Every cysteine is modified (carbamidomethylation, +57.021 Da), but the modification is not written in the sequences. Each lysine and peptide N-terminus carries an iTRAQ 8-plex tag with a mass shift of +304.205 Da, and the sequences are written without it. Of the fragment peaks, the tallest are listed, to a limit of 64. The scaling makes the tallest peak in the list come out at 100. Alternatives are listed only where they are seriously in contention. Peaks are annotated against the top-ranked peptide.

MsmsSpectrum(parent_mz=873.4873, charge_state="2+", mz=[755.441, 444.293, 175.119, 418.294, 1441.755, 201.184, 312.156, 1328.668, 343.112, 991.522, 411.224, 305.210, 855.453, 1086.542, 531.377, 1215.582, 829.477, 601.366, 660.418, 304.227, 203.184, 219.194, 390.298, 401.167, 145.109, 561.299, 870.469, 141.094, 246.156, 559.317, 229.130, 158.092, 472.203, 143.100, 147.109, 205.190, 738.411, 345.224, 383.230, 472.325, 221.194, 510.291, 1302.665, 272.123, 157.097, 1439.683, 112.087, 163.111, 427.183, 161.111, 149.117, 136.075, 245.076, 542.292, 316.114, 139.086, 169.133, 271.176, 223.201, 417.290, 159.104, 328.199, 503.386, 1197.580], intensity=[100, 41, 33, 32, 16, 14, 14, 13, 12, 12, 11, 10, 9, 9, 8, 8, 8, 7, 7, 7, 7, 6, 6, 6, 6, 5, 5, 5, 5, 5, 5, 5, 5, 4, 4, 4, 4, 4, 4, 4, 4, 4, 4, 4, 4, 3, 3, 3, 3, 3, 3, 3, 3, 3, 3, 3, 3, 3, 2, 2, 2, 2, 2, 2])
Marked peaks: 112.087 is imm R-17 | 158.092 is y1-17 | 175.119 is y1 | 229.130 is y2-17 | 245.076 is internal-Q[Deamidated]D | 246.156 is y2 | 305.210 is intact tag | 312.156 is internal-DPV | 328.199 is y3-17 | 345.224 is y3 | 390.298 is a1 | 411.224 is internal-PVDV | 418.294 is b1 | 427.183 is internal-DPVD | 444.293 is y4 | 503.386 is a2 | 510.291 is internal-PVDVV | 531.377 is b2 | 542.292 is y5-17 | 559.317 is y5 | 660.418 is b3 | 738.411 is y7-17 | 755.441 is y7 | 870.469 is y8 | 991.522 is b6 | 1086.542 is y10 | 1197.580 is y11-18 | 1215.582 is y11 | 1302.665 is b9 | 1328.668 is y12
Candidate sequences:
1. LLESQ[Deamidated]DPVDVVAR: high, 98%
Modified residues: deamidation on Q5
Elemental formula: C69[13C]7H128N19[15N]O26
Calculated mass: 1744.9514 Da
Mass error: +5.0 ppm
Share of listed intensity explained: 67%
Precursor neutral mass: 1744.960 Da
Order not shown by the fragments: S4-Q5, P7-V8

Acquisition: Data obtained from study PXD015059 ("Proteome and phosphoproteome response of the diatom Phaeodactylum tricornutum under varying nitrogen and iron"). The sample was taken from Phaeodactylum tricornutum. Conditions of this sample: material: cells. Protease: trypsin. The spectra were recorded on LTQ Orbitrap Velos.